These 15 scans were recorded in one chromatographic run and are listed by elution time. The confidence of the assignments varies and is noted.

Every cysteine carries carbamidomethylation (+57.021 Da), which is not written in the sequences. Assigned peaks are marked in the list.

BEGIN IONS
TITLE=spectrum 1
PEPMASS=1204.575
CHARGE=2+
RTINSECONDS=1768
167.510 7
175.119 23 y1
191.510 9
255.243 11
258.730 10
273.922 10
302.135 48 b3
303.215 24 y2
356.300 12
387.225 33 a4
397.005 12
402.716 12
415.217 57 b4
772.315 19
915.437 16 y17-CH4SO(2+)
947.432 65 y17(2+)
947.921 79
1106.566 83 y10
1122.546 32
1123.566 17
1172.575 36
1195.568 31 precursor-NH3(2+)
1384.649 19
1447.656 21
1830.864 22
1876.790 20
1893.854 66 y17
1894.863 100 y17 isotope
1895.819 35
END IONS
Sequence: VSDLVPYADGHM(+15.99)PQGSAAYEKR selected as M+1
Estimated probability: 0.80
Other contenders: VSDLVPYADGH(+15.99)MPQGSAAYEKR selected as M+1 0.10
Protein: Pyruvate:ferredoxin oxidoreductase (nifJ, B0MBA7) | Organism: Anaerostipes caccae

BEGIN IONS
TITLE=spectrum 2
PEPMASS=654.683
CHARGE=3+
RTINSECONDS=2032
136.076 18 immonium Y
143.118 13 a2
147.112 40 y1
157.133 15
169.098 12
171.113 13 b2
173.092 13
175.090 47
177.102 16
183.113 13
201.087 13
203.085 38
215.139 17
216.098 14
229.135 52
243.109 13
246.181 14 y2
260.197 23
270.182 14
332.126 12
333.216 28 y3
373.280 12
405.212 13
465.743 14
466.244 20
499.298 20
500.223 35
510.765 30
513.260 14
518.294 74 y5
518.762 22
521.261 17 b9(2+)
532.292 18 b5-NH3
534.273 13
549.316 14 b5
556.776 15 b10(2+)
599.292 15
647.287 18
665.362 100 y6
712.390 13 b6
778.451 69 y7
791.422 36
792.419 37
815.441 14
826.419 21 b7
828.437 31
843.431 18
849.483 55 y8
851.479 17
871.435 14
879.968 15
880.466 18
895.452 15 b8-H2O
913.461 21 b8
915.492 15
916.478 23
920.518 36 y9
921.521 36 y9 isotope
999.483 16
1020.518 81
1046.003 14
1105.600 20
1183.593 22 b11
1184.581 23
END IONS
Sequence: IGIQHYNSQAALFGQSVK selected as M+1
Estimated probability: 0.99
Monoisotopic mass: 1960.0167 Da | Intensity explained: 41% | Protein: Glycerol-3-phosphate dehydrogenase (ANACAC_02734, B0MGL6) | Organism: Anaerostipes caccae

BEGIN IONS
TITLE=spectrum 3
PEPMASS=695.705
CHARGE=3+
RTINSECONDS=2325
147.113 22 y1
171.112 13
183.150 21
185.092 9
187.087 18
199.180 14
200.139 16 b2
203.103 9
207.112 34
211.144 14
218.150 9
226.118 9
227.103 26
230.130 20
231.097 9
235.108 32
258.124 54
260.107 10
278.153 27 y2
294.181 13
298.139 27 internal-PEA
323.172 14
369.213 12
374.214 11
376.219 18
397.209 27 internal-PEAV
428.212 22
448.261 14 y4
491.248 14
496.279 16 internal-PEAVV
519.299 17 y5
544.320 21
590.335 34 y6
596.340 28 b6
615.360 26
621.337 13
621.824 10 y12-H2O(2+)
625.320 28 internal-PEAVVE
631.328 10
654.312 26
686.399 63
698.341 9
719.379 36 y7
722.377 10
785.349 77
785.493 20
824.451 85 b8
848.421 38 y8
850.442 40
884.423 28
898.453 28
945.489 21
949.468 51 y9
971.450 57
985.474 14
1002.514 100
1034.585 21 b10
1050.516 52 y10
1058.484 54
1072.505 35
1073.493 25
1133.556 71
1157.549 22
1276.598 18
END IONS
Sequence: AKPEAVVEPLTTEEAAAVMK selected as M+1
Estimated probability: 0.99
Monoisotopic mass: 2083.0871 Da | Intensity explained: 32% | Protein: Glycolate oxidase, subunit GlcD (ANACAC_01345, B0MCQ3) | Organism: Anaerostipes caccae

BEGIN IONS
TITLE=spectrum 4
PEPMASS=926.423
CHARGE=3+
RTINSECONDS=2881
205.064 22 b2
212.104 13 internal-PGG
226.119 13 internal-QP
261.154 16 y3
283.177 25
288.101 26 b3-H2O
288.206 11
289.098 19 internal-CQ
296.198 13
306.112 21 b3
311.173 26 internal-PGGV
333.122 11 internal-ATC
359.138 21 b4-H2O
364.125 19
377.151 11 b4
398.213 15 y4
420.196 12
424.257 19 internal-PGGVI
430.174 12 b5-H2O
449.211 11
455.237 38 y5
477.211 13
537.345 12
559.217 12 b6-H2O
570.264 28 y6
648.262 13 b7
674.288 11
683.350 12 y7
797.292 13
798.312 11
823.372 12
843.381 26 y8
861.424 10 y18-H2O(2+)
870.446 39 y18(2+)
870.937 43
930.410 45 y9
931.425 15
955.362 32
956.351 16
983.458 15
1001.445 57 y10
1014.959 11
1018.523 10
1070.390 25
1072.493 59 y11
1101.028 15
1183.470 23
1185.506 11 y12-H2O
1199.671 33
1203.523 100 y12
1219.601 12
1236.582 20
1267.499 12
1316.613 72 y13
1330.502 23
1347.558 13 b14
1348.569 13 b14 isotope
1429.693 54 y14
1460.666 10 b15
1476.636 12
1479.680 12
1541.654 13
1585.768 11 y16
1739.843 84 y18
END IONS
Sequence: GM(+15.99)TAAEATCQPGGVIIMAASCIDGHGGK selected as M+1
Estimated probability: 0.75
Other contenders: GM(+15.99)TAAEATCQ(+0.98)PGGVIIMAASCIDGHGGK 0.10
Protein: Uncharacterized protein (ANACAC_01344, B0MCQ2) | Organism: Anaerostipes caccae

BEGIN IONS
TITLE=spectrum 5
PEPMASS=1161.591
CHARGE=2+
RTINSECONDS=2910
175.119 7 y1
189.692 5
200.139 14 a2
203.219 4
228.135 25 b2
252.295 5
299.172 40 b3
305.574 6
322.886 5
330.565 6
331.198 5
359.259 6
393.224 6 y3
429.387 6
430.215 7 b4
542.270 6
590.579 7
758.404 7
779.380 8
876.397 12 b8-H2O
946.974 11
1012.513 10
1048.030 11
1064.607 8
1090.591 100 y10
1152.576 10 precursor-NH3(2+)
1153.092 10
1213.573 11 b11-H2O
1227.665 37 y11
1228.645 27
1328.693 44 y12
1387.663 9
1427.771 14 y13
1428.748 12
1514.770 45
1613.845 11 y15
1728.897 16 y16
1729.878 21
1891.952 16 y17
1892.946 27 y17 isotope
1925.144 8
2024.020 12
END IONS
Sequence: NIAMYDVSVTHPSVVVSEAFR selected as M+1
Estimated probability: 0.99
Monoisotopic mass: 2320.1522 Da | Intensity explained: 60% | Protein: Metallo-beta-lactamase domain protein (ANACAC_01512, B0MD69) | Organism: Anaerostipes caccae

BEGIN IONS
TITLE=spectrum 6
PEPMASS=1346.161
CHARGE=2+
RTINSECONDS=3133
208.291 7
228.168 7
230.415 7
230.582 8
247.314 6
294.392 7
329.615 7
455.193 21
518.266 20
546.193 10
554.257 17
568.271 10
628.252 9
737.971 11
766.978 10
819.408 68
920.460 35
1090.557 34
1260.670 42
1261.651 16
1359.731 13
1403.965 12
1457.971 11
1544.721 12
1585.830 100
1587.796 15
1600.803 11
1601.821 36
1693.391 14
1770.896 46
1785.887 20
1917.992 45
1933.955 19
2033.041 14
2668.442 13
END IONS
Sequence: unassigned

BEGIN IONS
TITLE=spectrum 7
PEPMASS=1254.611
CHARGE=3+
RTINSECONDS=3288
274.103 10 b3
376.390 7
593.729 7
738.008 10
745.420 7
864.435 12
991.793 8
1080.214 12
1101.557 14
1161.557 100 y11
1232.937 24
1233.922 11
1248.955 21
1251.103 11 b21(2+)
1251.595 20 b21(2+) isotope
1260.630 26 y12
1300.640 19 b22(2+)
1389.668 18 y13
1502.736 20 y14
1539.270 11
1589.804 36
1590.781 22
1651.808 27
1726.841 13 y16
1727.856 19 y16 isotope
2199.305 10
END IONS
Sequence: SGEWPKEIYDKAIEM(+15.99)QLHSLEVPEEYGGPGLSR selected as M+1
Estimated probability: 0.55

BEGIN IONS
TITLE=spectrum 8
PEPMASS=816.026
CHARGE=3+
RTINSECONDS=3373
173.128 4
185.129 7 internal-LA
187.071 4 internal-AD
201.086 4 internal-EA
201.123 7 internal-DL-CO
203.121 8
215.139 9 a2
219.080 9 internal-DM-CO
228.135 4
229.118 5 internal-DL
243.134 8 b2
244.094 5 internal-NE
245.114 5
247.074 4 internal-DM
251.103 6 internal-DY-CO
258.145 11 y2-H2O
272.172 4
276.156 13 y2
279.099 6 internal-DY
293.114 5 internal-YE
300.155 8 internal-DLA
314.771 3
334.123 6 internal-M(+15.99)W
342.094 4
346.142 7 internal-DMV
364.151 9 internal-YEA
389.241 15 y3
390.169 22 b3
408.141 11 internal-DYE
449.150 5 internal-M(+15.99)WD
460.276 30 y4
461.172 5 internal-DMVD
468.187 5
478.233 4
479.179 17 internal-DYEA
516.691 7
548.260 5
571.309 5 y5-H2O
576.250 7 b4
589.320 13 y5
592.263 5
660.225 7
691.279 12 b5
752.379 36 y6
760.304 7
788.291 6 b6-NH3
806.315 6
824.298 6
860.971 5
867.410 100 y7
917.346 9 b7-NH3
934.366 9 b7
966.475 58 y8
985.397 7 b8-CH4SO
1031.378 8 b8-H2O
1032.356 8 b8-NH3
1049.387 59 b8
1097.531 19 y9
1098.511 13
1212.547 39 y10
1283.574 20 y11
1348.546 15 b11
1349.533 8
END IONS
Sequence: IEM(+15.99)WDNEDLADMVDYEALEK selected as M+1
Estimated probability: 0.98
Monoisotopic mass: 2444.0400 Da | Intensity explained: 86% | Protein: Pyruvate:ferredoxin oxidoreductase (nifJ, B0MBA7) | Organism: Anaerostipes caccae

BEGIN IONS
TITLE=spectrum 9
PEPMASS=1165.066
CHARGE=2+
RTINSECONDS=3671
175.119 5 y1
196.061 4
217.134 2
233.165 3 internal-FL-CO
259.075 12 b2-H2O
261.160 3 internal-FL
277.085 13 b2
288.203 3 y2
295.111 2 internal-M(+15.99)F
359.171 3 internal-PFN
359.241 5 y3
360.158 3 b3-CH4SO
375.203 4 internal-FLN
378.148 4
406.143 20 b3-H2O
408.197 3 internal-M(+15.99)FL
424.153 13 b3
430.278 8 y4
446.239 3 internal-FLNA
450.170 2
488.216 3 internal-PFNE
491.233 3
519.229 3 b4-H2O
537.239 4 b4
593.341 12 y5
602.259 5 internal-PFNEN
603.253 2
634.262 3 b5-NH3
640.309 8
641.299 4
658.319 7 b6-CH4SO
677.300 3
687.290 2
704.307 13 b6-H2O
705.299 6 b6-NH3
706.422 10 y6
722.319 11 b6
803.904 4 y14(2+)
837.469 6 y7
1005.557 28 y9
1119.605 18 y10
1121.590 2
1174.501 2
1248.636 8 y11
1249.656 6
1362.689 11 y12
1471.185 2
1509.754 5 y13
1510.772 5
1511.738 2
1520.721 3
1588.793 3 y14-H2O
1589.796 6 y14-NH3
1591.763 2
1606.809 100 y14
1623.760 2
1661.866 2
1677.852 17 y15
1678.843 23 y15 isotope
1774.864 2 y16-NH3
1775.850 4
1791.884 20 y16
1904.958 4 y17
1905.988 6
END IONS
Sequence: EM(+15.99)FLNAPFNENPAMLYAAIR selected as M+1
Estimated probability: 0.99
Monoisotopic mass: 2327.1079 Da | Intensity explained: 86% | Protein: Glucose-6-phosphate isomerase (pgi, B0MH85) | Organism: Anaerostipes caccae

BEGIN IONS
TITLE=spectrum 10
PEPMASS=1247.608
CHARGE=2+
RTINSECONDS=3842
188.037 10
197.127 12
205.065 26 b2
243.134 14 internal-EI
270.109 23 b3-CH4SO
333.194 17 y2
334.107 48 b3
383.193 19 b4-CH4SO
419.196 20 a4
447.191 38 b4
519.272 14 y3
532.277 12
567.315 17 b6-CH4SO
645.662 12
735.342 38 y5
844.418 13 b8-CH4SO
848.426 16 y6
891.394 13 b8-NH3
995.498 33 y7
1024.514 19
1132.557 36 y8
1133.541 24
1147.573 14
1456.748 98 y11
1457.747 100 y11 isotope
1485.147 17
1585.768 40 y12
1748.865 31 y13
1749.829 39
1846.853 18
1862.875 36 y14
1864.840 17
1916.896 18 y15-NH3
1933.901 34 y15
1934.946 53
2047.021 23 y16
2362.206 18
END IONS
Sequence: GM(+15.99)EILANYEPNLHFISEWWK selected as M+1
Estimated probability: 0.99
Monoisotopic mass: 2492.1835 Da | Intensity explained: 74% | Protein: Glucose-6-phosphate isomerase (pgi, B0MH85) | Organism: Anaerostipes caccae

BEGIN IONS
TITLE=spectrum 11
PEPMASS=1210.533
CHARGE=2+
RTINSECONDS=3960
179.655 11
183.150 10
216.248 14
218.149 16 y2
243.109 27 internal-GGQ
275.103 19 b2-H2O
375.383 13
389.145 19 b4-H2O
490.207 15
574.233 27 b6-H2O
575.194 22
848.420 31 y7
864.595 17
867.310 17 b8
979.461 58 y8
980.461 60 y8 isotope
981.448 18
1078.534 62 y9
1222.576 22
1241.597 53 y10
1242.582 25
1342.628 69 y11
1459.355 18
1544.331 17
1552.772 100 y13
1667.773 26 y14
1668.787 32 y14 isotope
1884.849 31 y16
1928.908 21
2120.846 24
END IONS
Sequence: EYGGQGCDPLTYVMCVEELAK selected as M+1
Estimated probability: 0.80
Other contenders: EYGGQ(+0.98)GCDPLTYVMCVEELAK 0.05
Protein: Acyl-CoA dehydrogenase, C-terminal domain protein (ANACAC_00253, B0M9N1) | Organism: Anaerostipes caccae

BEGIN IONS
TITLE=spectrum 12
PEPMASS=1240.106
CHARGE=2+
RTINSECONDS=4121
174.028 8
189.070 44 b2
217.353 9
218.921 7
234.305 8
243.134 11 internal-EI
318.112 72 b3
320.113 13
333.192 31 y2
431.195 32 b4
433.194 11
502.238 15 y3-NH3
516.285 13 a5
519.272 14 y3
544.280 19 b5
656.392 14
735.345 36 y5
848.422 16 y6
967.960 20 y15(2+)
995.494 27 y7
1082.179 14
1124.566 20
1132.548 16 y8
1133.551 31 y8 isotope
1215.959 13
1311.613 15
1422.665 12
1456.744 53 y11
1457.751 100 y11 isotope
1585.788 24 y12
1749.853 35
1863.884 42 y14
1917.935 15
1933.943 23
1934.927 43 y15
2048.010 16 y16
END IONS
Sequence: GMEILAN(+0.98)YEPNLHFISEWWK selected as M+1
Estimated probability: 0.65
Other contenders: GMEILANYEPNLHFISEWWK selected as M+2 0.25
Protein: Glucose-6-phosphate isomerase (pgi, B0MH85) | Organism: Anaerostipes caccae

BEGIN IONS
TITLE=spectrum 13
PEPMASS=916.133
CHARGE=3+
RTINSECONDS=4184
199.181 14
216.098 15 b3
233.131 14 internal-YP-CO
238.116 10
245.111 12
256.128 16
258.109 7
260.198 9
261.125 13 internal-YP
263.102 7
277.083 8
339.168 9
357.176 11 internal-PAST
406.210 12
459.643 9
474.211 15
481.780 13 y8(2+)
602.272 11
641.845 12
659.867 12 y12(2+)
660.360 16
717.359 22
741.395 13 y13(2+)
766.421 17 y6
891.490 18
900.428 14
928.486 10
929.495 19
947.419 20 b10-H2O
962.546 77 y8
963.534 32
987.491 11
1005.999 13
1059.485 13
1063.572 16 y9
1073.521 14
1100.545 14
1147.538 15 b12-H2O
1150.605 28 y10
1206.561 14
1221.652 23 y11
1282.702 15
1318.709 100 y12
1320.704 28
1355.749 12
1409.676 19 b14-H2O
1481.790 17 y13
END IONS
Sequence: GASIGSDEFTLSVYPASTPVFMELVK selected as M+1
Estimated probability: 0.90
Monoisotopic mass: 2744.3619 Da | Intensity explained: 50% | Protein: Aconitase domain protein (ANACAC_01202, B0MCB1) | Organism: Anaerostipes caccae

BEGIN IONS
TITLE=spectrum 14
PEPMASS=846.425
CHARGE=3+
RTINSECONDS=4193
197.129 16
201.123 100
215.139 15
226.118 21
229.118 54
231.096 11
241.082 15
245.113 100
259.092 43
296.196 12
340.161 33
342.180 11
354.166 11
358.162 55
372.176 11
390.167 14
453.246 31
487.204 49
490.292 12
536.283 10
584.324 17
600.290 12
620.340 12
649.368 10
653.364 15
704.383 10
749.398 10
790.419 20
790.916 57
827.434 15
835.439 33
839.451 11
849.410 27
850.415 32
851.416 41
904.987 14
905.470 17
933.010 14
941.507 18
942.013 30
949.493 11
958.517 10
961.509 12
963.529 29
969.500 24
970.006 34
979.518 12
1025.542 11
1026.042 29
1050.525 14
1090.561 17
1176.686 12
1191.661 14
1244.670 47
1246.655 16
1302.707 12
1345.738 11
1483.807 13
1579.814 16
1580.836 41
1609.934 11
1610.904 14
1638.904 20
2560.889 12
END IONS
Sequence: no peptide assigned

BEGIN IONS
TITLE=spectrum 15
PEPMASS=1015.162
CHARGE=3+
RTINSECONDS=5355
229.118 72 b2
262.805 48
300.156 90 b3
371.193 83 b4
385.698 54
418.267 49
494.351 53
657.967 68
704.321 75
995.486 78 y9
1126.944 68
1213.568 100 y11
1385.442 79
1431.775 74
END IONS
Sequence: DLAAIAMSYGYVYVAQISMGADYNQTVK selected as M+1
Estimated probability: 0.60

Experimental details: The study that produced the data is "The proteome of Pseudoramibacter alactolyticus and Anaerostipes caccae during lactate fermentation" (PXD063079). Species listed for the study: Anaerostipes caccae and Pseudoramibacter alactolyticus. The sample: material: cells; time: mid-exponential phase. The digestion used trypsin. Instrument: Q Exactive; fragmentation: HCD.